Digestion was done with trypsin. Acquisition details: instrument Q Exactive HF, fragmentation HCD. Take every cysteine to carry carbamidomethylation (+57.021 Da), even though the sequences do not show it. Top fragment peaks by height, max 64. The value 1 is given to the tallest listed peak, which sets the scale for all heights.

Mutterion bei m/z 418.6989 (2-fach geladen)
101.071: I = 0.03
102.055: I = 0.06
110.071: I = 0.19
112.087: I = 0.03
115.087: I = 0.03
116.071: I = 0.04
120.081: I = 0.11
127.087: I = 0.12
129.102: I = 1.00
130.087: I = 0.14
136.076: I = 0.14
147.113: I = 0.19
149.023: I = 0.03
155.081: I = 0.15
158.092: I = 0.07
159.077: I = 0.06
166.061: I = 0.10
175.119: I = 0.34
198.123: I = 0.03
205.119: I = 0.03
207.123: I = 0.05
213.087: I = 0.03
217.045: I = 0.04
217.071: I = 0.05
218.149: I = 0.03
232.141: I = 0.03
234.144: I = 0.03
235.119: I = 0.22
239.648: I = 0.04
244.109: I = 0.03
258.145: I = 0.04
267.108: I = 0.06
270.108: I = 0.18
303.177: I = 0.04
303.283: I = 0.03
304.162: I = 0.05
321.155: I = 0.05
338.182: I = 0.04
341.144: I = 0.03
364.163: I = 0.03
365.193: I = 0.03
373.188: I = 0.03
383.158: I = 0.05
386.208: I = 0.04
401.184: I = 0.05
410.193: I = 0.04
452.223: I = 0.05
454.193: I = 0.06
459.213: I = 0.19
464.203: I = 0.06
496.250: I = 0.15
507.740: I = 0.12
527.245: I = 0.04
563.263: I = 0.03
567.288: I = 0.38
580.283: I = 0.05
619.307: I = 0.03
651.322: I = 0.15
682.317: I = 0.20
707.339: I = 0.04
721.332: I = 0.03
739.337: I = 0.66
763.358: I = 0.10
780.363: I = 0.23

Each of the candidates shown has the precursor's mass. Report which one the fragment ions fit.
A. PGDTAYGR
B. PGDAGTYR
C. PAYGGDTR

Answer B: PGDAGTYR.

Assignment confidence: 0.99
Assignments: 175.119 y1, 338.182 y2, 496.250 y4, 567.288 y5, 682.317 y6, 739.337 y7, 155.081 b2, 270.108 b3, 341.144 b4, 158.092 y1-NH3, 321.155 y2-NH3, 721.332 y7-H2O, 127.087 a2, 112.087 Imm-R-NH3, 136.076 Imm-Y